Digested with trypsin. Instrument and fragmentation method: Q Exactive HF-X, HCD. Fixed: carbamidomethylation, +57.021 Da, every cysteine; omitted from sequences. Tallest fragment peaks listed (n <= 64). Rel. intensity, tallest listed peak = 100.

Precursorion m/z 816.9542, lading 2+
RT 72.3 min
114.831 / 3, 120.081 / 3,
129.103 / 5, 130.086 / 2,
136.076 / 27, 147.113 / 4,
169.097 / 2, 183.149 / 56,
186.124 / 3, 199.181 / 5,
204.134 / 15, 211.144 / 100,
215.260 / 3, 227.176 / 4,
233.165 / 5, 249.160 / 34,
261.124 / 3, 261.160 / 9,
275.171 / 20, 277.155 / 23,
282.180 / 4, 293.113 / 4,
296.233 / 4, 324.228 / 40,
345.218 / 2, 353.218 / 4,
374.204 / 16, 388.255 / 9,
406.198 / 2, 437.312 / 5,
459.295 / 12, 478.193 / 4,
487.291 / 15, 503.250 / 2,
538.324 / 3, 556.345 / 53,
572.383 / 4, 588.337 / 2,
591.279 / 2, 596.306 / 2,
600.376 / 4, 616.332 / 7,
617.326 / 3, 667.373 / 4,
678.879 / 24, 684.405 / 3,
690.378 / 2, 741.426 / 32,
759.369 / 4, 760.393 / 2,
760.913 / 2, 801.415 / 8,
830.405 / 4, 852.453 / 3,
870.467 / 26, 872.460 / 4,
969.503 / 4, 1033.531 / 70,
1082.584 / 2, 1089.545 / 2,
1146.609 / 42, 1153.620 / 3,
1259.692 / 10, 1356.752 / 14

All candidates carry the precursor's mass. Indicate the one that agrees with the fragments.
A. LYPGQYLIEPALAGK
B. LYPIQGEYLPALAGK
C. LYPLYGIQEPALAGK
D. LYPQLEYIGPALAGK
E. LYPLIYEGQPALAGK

E
How many b and y ions does each candidate match? 11 for A, 14 for B, 13 for C, 11 for D and 18 for E.

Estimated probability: 99%
Peaks accounted for: 129.103 y1-18, 130.086 y1-17, 136.076 imm(Y), 147.113 y1, 169.097 PA internal, 183.149 PL-28 internal, 186.124 y2-18, 199.181 LI-28 internal, 204.134 y2, 211.144 PL internal, 227.176 LI internal, 249.160 a2, 261.124 YP internal, 275.171 y3, 277.155 b2, 282.180 PAL internal, 293.113 YE internal, 324.228 PLI internal, 353.218 PALA internal, 374.204 b3, 388.255 y4, 406.198 IYE internal, 459.295 y5, 478.193 YEGQ internal, 487.291 b4, 556.345 y6, 572.383 a5, 600.376 b5, 616.332 PLIYE internal, 667.373 y7-17, 678.879 y13^2, 684.405 y7, 741.426 y8, 852.453 y9-18, 870.467 y9, 1033.531 y10, 1146.609 y11, 1259.692 y12, 1356.752 y13